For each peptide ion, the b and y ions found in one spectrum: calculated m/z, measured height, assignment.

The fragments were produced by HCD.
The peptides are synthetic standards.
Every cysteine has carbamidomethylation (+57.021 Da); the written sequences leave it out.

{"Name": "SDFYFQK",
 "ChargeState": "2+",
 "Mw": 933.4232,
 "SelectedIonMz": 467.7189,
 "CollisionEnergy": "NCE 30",
 "mz_array": [732.372, 585.303, 422.240, 203.066, 275.171, 147.113, 847.398, 350.135, 366.689, 513.198],
 "intensity_array": [1.00, 0.93, 0.91, 0.77, 0.38, 0.27, 0.26, 0.21, 0.08, 0.02],
 "label": ["y5", "y4", "y3", "b2", "y2", "y1", "y6", "b3", "y5++", "b4"]}

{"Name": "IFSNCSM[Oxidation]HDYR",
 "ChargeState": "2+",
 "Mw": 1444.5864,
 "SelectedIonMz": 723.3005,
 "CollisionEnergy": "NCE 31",
 "mz_array": [338.182, 593.224, 666.758, 1185.441, 261.160, 175.119, 824.336, 590.268, 453.209, 1108.419, 549.708, 1332.510],
 "intensity_array": [1.00, 0.33, 0.33, 0.32, 0.23, 0.20, 0.20, 0.15, 0.13, 0.12, 0.10, 0.09],
 "label": ["y2", "y9++", "y10++", "y9", "b2", "y1", "y6", "y4", "y3", "b9", "y8++", "y10"]}

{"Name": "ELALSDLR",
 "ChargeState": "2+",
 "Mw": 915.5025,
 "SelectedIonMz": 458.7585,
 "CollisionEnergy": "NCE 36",
 "mz_array": [490.262, 288.203, 674.383, 603.346, 175.119, 243.134, 403.230, 314.171, 787.467, 302.177],
 "intensity_array": [1.00, 0.93, 0.81, 0.51, 0.34, 0.17, 0.14, 0.04, 0.04, 0.01],
 "label": ["y4", "y2", "y6", "y5", "y1", "b2", "y3", "b3", "y7", "y5++"]}

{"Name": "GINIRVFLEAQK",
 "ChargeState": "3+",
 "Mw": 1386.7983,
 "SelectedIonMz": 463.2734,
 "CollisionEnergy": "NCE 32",
 "mz_array": [609.354, 147.113, 171.113, 346.208, 475.251, 552.332, 588.335, 554.341, 275.171, 800.478, 557.324, 495.790, 398.240],
 "intensity_array": [1.00, 0.39, 0.28, 0.20, 0.14, 0.14, 0.12, 0.08, 0.08, 0.07, 0.06, 0.06, 0.04],
 "label": ["y10++", "y1", "b2", "y3", "y4", "y9++", "y5", "b5", "y2", "b7", "b10++", "y8++", "b4"]}

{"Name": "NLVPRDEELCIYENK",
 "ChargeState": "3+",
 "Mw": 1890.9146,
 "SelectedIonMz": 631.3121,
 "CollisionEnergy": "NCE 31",
 "mz_array": [783.367, 832.901, 228.134, 261.156, 553.262, 327.203, 147.113, 826.376, 666.346, 953.469, 889.443, 390.198, 1066.553, 939.460, 413.692, 873.412, 1312.573, 1226.583, 734.840, 131.081, 1068.503, 470.234, 333.676],
 "intensity_array": [1.00, 0.59, 0.42, 0.35, 0.32, 0.26, 0.19, 0.18, 0.16, 0.12, 0.11, 0.11, 0.05, 0.04, 0.03, 0.02, 0.02, 0.02, 0.01, 0.01, 0.01, 0.01, 0.01],
 "label": ["y12++", "y13++", "b2", "y2", "y4", "b3", "y1", "y6", "y5", "b8", "y14++", "y3", "b9", "y7", "y6++", "b14++", "y10", "b10", "y11++", "y2++", "y8", "y7++", "y5++"]}